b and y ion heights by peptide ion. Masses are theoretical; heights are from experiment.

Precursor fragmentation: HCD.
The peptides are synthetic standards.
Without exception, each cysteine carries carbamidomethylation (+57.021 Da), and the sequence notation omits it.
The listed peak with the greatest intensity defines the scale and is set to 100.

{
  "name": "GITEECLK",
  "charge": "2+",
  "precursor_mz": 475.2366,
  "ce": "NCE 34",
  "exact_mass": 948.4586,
  "ions": [[147.113, 23, "y1"], [171.113, 27, "b2"], [260.197, 15, "y2"], [272.160, 2, "b3"], [275.139, 2, "y4^2"], [390.184, 2, "y6^2"], [420.228, 27, "y3"], [549.270, 45, "y4"], [678.313, 35, "y5"], [779.360, 100, "y6"]]
}

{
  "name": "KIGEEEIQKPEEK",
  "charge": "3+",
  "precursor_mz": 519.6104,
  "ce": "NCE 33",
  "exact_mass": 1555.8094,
  "ions": [[147.113, 24, "y1"], [242.186, 8, "b2"], [251.629, 2, "y4^2"], [276.155, 35, "y2"], [405.198, 4, "y3"], [428.250, 4, "b4"], [436.248, 7, "y7^2"], [500.769, 6, "y8^2"], [502.251, 100, "y4"], [557.293, 12, "b5"], [565.290, 13, "y9^2"], [630.346, 44, "y5"], [641.338, 3, "b11^2"], [658.322, 85, "y11^2"], [686.336, 35, "b6"], [705.859, 7, "b12^2"], [714.864, 36, "y12^2"], [758.404, 28, "y6"], [799.420, 21, "b7"], [871.488, 24, "y7"], [927.478, 14, "b8"], [1000.531, 11, "y8"], [1055.573, 3, "b9"], [1129.573, 9, "y9"], [1315.638, 7, "y11"]]
}

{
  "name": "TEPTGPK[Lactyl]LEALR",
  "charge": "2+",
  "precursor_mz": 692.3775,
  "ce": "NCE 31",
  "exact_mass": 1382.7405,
  "ions": [[175.119, 24, "y1"], [231.098, 25, "b2"], [288.203, 4, "y2"], [328.150, 2, "b3"], [359.240, 6, "y3"], [392.198, 1, "b7^2"], [401.245, 1, "y6^2"], [429.198, 1, "b4"], [449.771, 15, "y7^2"], [478.282, 16, "y8^2"], [486.219, 4, "b5"], [488.283, 10, "y4"], [513.261, 2, "b9^2"], [528.806, 23, "y9^2"], [577.332, 100, "y10^2"], [601.367, 7, "y5"], [641.854, 1, "y11^2"], [783.388, 1, "b7"], [801.483, 2, "y6"], [898.536, 22, "y7"], [955.557, 46, "y8"], [1056.605, 9, "y9"], [1153.658, 39, "y10"]]
}

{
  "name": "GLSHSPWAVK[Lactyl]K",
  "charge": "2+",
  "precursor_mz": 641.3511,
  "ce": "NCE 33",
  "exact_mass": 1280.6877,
  "ions": [[147.113, 37, "y1"], [171.113, 14, "b2"], [258.145, 6, "b3"], [347.229, 100, "y2"], [395.204, 18, "b4"], [418.706, 3, "b8^2"], [446.297, 23, "y3"], [482.236, 54, "b5"], [512.782, 23, "y8^2"], [517.334, 23, "y4"], [556.298, 14, "y9^2"], [703.414, 6, "y5"], [765.368, 16, "b7"], [800.466, 88, "y6"], [836.405, 28, "b8"], [887.499, 57, "y7"], [935.473, 33, "b9"], [1024.557, 14, "y8"], [1111.589, 7, "y9"], [1135.589, 12, "b10"]]
}

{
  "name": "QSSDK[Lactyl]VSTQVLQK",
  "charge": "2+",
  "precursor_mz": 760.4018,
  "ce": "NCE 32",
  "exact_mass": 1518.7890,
  "ions": [[147.113, 47, "y1"], [216.098, 26, "b2"], [275.171, 29, "y2"], [303.130, 4, "b3"], [388.255, 42, "y3"], [402.235, 3, "y7^2"], [418.157, 24, "b4"], [487.324, 17, "y4"], [566.778, 1, "b10^2"], [615.382, 6, "y5"], [618.273, 11, "b5"], [696.372, 2, "y12^2"], [716.430, 23, "y6"], [803.462, 100, "y7"], [804.373, 2, "b7"], [902.531, 39, "y8"], [905.421, 1, "b8"], [1132.548, 1, "b10"], [1217.674, 6, "y10"], [1245.632, 2, "b11"], [1304.706, 14, "y11"], [1373.691, 1, "b12"], [1391.738, 5, "y12"]]
}

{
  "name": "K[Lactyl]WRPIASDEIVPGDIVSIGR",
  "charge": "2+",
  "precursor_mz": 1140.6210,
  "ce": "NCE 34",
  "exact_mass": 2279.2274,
  "ions": [[175.119, 98, "y1"], [232.140, 15, "y2"], [387.203, 8, "b2"], [432.257, 15, "y4"], [543.304, 30, "b3"], [644.409, 100, "y6"], [913.510, 40, "y9"], [1026.537, 78, "b8"], [1125.663, 15, "y11"], [1155.579, 17, "b9"], [1254.705, 57, "y12"], [1268.663, 11, "b10"], [1367.732, 44, "b11"], [1369.732, 12, "y13"], [1456.764, 16, "y14"], [1636.833, 51, "b14"], [1737.938, 31, "y17"]]
}

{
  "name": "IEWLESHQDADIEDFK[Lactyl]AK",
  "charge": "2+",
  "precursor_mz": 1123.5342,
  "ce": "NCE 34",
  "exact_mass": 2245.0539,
  "ions": [[147.113, 54, "y1"], [218.150, 57, "y2"], [243.134, 100, "b2"], [418.266, 92, "y3"], [429.213, 94, "b3"], [542.297, 22, "b4"], [565.334, 73, "y4"], [662.794, 15, "b11^2"], [671.340, 14, "b5"], [680.361, 38, "y5"], [744.852, 10, "y12^2"], [809.404, 35, "y6"], [852.889, 14, "y14^2"], [895.431, 29, "b7"], [909.431, 12, "y15^2"], [922.488, 33, "y7"], [1002.471, 25, "y16^2"], [1023.489, 29, "b8"], [1037.515, 18, "y8"], [1108.552, 34, "y9"], [1138.516, 19, "b9"], [1209.553, 16, "b10"], [1223.579, 36, "y10"], [1324.580, 63, "b11"], [1351.638, 23, "y11"], [1437.664, 16, "b12"], [1488.697, 32, "y12"], [1566.707, 21, "b13"], [1575.729, 29, "y13"], [1681.734, 25, "b14"], [1704.771, 18, "y14"]]
}

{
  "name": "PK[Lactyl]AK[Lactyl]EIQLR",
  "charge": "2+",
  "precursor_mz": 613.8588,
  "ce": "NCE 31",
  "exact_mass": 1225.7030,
  "ions": [[175.119, 39, "y1"], [288.203, 9, "y2"], [298.176, 53, "b2"], [369.213, 19, "b3"], [416.262, 8, "y3"], [429.756, 1, "y6^2"], [526.803, 1, "b8^2"], [529.346, 23, "y4"], [565.332, 13, "y8^2"], [569.329, 8, "b4"], [658.388, 15, "y5"], [698.372, 5, "b5"], [811.456, 5, "b6"], [858.504, 26, "y6"], [929.541, 100, "y7"], [939.515, 6, "b7"], [1129.658, 24, "y8"]]
}

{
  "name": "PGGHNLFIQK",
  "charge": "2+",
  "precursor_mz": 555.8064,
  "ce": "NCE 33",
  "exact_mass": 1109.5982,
  "ions": [[147.113, 100, "y1"], [155.081, 41, "b2"], [212.103, 13, "b3"], [275.171, 69, "y2"], [288.648, 18, "b6^2"], [349.162, 16, "b4"], [362.182, 17, "b7^2"], [388.255, 49, "y3"], [450.259, 14, "y7^2"], [463.205, 18, "b5"], [478.769, 8, "y8^2"], [482.754, 7, "b9^2"], [507.280, 15, "y9^2"], [535.324, 23, "y4"], [576.289, 54, "b6"], [648.408, 9, "y5"], [723.357, 82, "b7"], [762.451, 19, "y6"], [836.441, 60, "b8"], [956.531, 8, "y8"], [964.500, 12, "b9"], [1013.553, 20, "y9"]]
}

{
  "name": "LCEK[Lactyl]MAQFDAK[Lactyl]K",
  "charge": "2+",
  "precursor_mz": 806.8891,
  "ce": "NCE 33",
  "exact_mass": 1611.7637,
  "ions": [[147.113, 22, "y1"], [347.229, 44, "y2"], [418.266, 37, "y3"], [533.293, 33, "y4"], [680.361, 48, "y5"], [808.420, 28, "y6"], [879.457, 100, "y7"], [1010.498, 88, "y8"], [1210.614, 51, "y9"], [1339.656, 45, "y10"]]
}